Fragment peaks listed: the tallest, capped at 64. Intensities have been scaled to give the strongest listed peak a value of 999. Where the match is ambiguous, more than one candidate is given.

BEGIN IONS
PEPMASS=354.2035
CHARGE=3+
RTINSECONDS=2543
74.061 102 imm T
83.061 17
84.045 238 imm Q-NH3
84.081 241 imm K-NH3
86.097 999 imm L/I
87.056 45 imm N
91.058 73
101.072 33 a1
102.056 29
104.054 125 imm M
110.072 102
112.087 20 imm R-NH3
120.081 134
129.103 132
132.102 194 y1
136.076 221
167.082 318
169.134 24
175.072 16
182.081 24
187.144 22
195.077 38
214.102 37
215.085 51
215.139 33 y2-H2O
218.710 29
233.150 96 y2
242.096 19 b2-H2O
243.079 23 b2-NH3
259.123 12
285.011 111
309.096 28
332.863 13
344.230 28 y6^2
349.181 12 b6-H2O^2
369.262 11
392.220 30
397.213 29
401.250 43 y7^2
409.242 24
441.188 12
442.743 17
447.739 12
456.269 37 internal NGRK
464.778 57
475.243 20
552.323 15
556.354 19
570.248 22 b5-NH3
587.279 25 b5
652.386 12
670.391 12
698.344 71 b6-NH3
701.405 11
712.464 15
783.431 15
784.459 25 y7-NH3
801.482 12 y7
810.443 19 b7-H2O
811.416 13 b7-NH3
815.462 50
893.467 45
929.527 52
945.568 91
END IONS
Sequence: QMNGRKITL 0.99
PTMs: none; Formula: C44H81N15O13S; Cleavages seen: 5 of 8; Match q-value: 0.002; Species: Homo sapiens; Residues the ladder does not order: Q1-M2, G4-R5, K6-I7

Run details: Source organism: Homo sapiens. Sample conditions: extract: MHC class I immunoprecipitated peptides. Enzyme field: none; sample not digested. Note that the instrument was orbitrap.